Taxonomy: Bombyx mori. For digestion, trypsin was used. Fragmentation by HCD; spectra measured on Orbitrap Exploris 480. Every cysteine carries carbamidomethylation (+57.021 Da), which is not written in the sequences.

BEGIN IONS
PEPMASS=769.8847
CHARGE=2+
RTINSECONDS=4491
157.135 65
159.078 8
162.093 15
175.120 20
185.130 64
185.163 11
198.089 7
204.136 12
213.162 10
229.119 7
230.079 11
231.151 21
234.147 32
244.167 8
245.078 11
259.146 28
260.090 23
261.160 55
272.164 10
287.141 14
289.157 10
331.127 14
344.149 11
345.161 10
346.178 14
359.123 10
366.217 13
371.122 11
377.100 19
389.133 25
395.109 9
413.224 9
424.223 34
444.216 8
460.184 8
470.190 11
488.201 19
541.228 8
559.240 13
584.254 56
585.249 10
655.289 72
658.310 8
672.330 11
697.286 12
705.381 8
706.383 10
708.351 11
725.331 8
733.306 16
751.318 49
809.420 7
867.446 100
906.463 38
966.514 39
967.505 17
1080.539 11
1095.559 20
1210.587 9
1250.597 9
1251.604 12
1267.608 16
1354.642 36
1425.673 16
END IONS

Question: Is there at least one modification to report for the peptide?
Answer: No reportable modification.

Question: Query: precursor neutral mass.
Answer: Neutral mass: 1537.755 Da; formula: (m/z − 1.00728) × 2.

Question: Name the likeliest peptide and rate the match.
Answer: IASGDEVVLACYGGK (99%)

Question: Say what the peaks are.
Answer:
ion	m/z
a_2	157.135
AS internal	159.078
b_2	185.130
y_2	204.136
VL internal	213.162
EV internal	229.119
a_3	244.167
DE internal	245.078
SGD internal	260.090
y_3	261.160
b_3	272.164
ASGD internal	331.127
DEV internal	344.149
LAC internal	345.161
SGDE internal	389.133
y_4	424.223
b_5	444.216
y_5	584.254
y_6	655.289
b_7	672.330
y_8	867.446
y_9	966.514
y_10	1095.559
y_11	1210.587
y_12	1267.608
y_13	1354.642
y_14	1425.673

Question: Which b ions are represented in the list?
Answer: b2, b3, b5 and b7.

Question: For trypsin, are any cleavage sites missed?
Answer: Missed sites: 0.

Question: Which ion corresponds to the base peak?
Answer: The peak at m/z 867.446 is assigned to y_8, which represents the last 8 residues (VLACYGGK), charge 1+.